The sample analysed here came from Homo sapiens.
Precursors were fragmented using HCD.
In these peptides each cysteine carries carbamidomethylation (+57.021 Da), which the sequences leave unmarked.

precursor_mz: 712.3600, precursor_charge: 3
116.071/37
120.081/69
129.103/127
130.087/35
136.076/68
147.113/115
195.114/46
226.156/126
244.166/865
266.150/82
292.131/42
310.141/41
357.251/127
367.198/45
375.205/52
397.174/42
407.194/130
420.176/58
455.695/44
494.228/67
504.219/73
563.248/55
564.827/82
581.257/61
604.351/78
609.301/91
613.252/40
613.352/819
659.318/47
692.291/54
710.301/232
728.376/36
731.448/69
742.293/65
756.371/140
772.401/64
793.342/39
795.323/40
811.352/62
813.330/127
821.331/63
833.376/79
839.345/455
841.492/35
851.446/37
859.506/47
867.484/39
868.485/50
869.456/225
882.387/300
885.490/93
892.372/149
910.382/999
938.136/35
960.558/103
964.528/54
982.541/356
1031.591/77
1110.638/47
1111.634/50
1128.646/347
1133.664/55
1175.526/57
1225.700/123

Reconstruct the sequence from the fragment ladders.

With m/z 712.3600 and charge 3+, the precursor has a neutral mass of 2134.058 Da.

y series, read from the C-terminus, starting from water plus a proton (19.018):
y1 147.113: +128.095 = K
y2 244.166: +97.053 = P
y3 357.251: +113.085 = L/I
y 731.448: +374.197 = a gap that this step does not resolve
y 859.506: +128.058 = Q
y 960.558: +101.052 = T
y 1031.591: +71.033 = A
y 1128.646: +97.055 = P
y 1225.700: +97.054 = P
Subtracting the last y ion from MH+: 909.37 = a gap that this step does not resolve

b fragments, read from the N-terminus, starting with one proton (1.007):
b2 195.114: +194.107 = a mass that would fit P + P
b4 407.194: +212.080 = a gap that may be D + P (this step gives no order)
b5 494.228: +87.034 = S
b6 581.257: +87.029 = S
b7 710.301: +129.044 = E
b8 839.345: +129.044 = E
b9 910.382: +71.037 = A
b 1175.526: +265.144 = a gap that may be H + K (this step gives no order)

These singly charged ions give only part of the sequence: [194.107][212.080]SSEEAPPATQ[374.197]LPK. Leu and Ile weigh the same, so both are written L.

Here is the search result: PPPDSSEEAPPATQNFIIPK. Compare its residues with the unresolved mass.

Gap 194.107 -> PP (194.106)
Gap 212.080 -> PD (212.080)
Gap 374.197 -> NFI (374.195)
Whole peptide: calculated 2134.058 Da, measured 2134.058.

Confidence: 0.99
Ions assigned: b9 (910.382); y2 (244.166); y11++ (613.352); b8 (839.345); y10 (1128.646); a9 (882.387); b7 (710.301); b9-H2O (892.372); b4 (407.194); y3 (357.251); y1-H2O (129.103); y2-H2O (226.156); y11 (1225.700); y1 (147.113); y8 (960.558); PPATQN internal (609.301); APP internal (266.150); y10++ (564.827); y11-H2O++ (604.351); y9 (1031.591); Imm-F (120.081); y6 (731.448); b5 (494.228); b8-H2O (821.331); a8 (811.352); b6 (581.257); b12 (1175.526); b6-H2O (563.248); b7-H2O (692.291); NFI internal (375.205); y10-H2O iso1 (1111.634); y10-H2O (1110.638); y7 (859.506); PATQNF internal (659.318); b2 (195.114); PPAT internal (367.198); PPDS internal (397.174); PPD internal (310.141); PPDSSE internal (613.252); y1-NH3 (130.087)